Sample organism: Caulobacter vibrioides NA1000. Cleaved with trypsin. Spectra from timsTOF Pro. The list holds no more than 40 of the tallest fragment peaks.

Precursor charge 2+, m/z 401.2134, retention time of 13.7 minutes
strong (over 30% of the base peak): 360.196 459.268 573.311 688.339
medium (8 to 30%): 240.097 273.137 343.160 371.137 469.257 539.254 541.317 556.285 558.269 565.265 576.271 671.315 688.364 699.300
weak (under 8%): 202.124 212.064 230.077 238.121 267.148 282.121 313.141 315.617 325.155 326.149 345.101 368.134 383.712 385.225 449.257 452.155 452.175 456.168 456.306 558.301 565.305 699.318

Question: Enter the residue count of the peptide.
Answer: The peptide is 7 residues long.

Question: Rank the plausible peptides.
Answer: LDNVANR (confidence 0.99)

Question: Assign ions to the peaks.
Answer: int DN 230.077, b(3)-H2O 325.155, b(3) 343.160, y(3) 360.196, y(4) 459.268, y(5)-NH3 556.285, y(5) 573.311, y(6)-NH3 671.315, y(6) 688.339

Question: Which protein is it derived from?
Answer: LptE superfamily protein (CCNA_03866, A0A0H3CG81), residues 87 to 93.

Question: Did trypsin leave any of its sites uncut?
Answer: Missed sites: 0.